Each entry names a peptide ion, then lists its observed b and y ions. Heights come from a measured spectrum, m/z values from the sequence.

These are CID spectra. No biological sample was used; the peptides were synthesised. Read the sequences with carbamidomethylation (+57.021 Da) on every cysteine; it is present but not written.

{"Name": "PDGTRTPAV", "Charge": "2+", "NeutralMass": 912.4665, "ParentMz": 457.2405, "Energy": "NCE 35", "mz": [213.087, 270.108, 286.176, 314.656, 363.182, 371.156, 387.224, 398.701, 527.257, 543.325, 628.305, 644.373, 701.394, 796.395, 816.421], "intensity": [24.0, 4.0, 13.0, 2.0, 6.0, 3.0, 6.0, 100.0, 7.0, 8.0, 18.0, 5.0, 62.0, 17.0, 32.0], "assignment": ["b2", "b3", "y3", "b6^2", "b7^2", "b4", "y4", "b8^2", "b5", "y5", "b6", "y6", "y7", "b8", "y8"]}

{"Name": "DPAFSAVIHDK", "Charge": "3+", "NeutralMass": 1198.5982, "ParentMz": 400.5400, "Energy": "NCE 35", "mz": [147.113, 200.103, 213.087, 256.645, 262.140, 284.124, 306.179, 341.698, 385.214, 431.193, 458.748, 469.740, 494.267, 512.283, 518.225, 527.254, 542.793, 589.262, 611.351, 682.388, 688.330, 769.420], "intensity": [8.0, 2.0, 24.0, 14.0, 32.0, 27.0, 9.0, 15.0, 56.0, 9.0, 100.0, 5.0, 98.0, 24.0, 5.0, 8.0, 10.0, 9.0, 7.0, 4.0, 8.0, 8.0], "assignment": ["y1", "y3^2", "b2", "y4^2", "y2", "b3", "y5^2", "y6^2", "y7^2", "b4", "y8^2", "b9^2", "y9^2", "y4", "b5", "b10^2", "y10^2", "b6", "y5", "y6", "b7", "y7"]}

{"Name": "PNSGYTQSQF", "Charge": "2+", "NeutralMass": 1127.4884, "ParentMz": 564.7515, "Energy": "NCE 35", "mz": [166.086, 212.103, 294.145, 299.135, 356.156, 381.177, 509.235, 519.220, 610.283, 620.267, 748.326, 773.346, 830.368, 835.358, 917.400, 963.417], "intensity": [9.0, 3.0, 9.0, 3.0, 4.0, 46.0, 19.0, 100.0, 99.0, 20.0, 69.0, 4.0, 1.0, 13.0, 2.0, 40.0], "assignment": ["y1", "b2", "y2", "b3", "b4", "y3", "y4", "b5", "y5", "b6", "b7", "y6", "y7", "b8", "y8", "b9"]}

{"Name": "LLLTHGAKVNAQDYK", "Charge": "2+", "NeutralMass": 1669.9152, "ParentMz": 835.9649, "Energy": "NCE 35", "mz": [310.176, 340.259, 425.203, 441.307, 518.775, 524.319, 547.285, 553.262, 559.838, 578.366, 615.815, 623.867, 624.299, 635.388, 666.339, 681.380, 706.425, 722.881, 738.342, 762.912, 779.423, 933.588, 965.505, 1036.542, 1047.631, 1093.564, 1118.668, 1230.623, 1246.727, 1331.670, 1361.754, 1444.754, 1524.817], "intensity": [49.0, 3.0, 12.0, 4.0, 1.0, 2.0, 2.0, 6.0, 3.0, 22.0, 35.0, 3.0, 19.0, 18.0, 46.0, 38.0, 39.0, 60.0, 39.0, 19.0, 15.0, 15.0, 29.0, 22.0, 17.0, 100.0, 15.0, 37.0, 26.0, 12.0, 86.0, 4.0, 3.0], "assignment": ["y2", "b3", "y3", "b4", "y9^2", "b10^2", "y10^2", "y4", "b11^2", "b5", "y11^2", "b12^2", "y5", "b6", "y12^2", "b13^2", "b7", "y13^2", "y6", "b14^2", "y14^2", "b9", "y8", "y9", "b10", "y10", "b11", "y11", "b12", "y12", "b13", "y13", "b14"]}

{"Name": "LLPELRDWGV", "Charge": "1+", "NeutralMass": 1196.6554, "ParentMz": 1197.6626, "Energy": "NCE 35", "mz": [453.271, 566.355, 632.315, 722.456, 745.399, 837.483, 971.495, 1023.562, 1080.584, 1084.579], "intensity": [2.0, 3.0, 3.0, 18.0, 100.0, 53.0, 23.0, 7.0, 13.0, 3.0], "assignment": ["b4", "b5", "y5", "b6", "y6", "b7", "y8", "b8", "b9", "y9"]}

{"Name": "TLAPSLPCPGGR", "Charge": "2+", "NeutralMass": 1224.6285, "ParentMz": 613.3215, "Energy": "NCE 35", "mz": [215.139, 286.176, 386.215, 470.737, 506.256, 583.345, 643.298, 756.382, 840.428, 843.414, 940.467, 1011.504], "intensity": [6.0, 8.0, 5.0, 100.0, 60.0, 23.0, 46.0, 2.0, 3.0, 2.0, 34.0, 7.0], "assignment": ["b2", "b3", "y4", "y9^2", "y10^2", "b6", "y6", "y7", "b8", "y8", "y9", "y10"]}

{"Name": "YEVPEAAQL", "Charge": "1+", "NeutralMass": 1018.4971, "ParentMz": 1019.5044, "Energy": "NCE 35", "mz": [392.182, 618.277, 628.330, 689.314, 727.398, 760.351, 888.410], "intensity": [2.0, 4.0, 100.0, 17.0, 23.0, 42.0, 58.0], "assignment": ["b3", "b5", "y6", "b6", "y7", "b7", "b8"]}

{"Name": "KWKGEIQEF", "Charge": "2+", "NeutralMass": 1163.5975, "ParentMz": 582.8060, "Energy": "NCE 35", "mz": [166.086, 295.129, 315.182, 371.716, 423.187, 435.745, 443.277, 500.298, 536.271, 629.341, 722.336, 742.425, 850.430, 870.483, 999.526, 1036.510], "intensity": [3.0, 3.0, 4.0, 2.0, 3.0, 6.0, 7.0, 100.0, 4.0, 5.0, 3.0, 11.0, 5.0, 22.0, 9.0, 16.0], "assignment": ["y1", "y2", "b2", "b6^2", "y3", "b7^2", "b3", "b4", "y4", "b5", "y6", "b6", "y7", "b7", "b8", "y8"]}

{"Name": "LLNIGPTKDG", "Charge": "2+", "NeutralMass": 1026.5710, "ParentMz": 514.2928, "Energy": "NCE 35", "mz": [191.066, 227.175, 319.161, 341.218, 401.209, 419.263, 420.209, 454.302, 457.751, 476.777, 574.283, 687.367, 709.424, 801.410, 837.519], "intensity": [4.0, 1.0, 6.0, 27.0, 5.0, 3.0, 4.0, 62.0, 6.0, 37.0, 100.0, 35.0, 4.0, 3.0, 12.0], "assignment": ["y2", "b2", "y3", "b3", "y8^2", "b8^2", "y4", "b4", "y9^2", "b9^2", "y6", "y7", "b7", "y8", "b8"]}

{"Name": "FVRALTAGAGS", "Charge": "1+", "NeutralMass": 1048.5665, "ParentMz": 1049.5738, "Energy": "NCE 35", "mz": [403.245, 474.282, 587.366, 647.336, 688.414, 759.451, 803.437, 816.473, 887.510, 902.505, 944.531], "intensity": [12.0, 12.0, 8.0, 2.0, 7.0, 13.0, 12.0, 16.0, 14.0, 4.0, 100.0], "assignment": ["b3", "b4", "b5", "y8", "b6", "b7", "y9", "b8", "b9", "y10", "b10"]}